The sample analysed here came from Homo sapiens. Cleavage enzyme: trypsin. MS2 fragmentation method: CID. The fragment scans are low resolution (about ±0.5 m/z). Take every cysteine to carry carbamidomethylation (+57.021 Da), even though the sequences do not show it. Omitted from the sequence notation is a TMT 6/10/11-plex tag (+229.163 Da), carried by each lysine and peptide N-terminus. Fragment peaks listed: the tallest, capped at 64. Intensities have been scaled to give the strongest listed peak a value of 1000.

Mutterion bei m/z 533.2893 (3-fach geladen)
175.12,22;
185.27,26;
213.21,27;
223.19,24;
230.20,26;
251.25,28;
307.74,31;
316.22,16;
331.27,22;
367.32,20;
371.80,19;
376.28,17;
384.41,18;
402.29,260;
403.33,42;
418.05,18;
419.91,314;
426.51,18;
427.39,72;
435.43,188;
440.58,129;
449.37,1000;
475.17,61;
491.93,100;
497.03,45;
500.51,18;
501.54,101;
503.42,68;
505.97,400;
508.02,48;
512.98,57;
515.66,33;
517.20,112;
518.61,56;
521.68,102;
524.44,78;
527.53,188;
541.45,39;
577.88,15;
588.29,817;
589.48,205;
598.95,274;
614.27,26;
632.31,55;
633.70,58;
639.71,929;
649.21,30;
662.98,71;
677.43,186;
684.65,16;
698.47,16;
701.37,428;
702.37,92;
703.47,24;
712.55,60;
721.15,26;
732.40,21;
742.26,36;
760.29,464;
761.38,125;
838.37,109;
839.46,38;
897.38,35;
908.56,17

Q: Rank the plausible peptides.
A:
1) TAETQHIADQVR: 99%

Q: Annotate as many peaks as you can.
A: 175.12 is y1; 517.20 is y4; 588.29 is y5; 701.37 is y6; 838.37 is y7; 419.91 is y7 2+; 331.27 is b1; 632.31 is b4; 760.29 is b5; 897.38 is b6; 449.37 is b6 2+; 505.97 is b7 2+; 541.45 is b8 2+; 662.98 is b10 2+; 712.55 is b11 2+; 614.27 is b4-H2O; 503.42 is a3; 402.29 is y3 or b2; 440.58 is b6-H2O 2+ or b6-NH3 2+; 598.95 is y10 2+ or b9 2+; 527.53 is precursor-H2O 3+; 589.48 is y5 iso1; 702.37 is y6 iso1; 761.38 is b5 iso1; 839.46 is y7 iso1

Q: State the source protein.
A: Cystatin-B (CSTB, P04080), residues 13 to 24.

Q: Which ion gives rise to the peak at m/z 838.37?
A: Ion: y7. m/z: 838.37. Corresponds to the last 7 residues (HIADQVR), charge 1+.

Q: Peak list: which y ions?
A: y1, y4, y5, y6 and y7.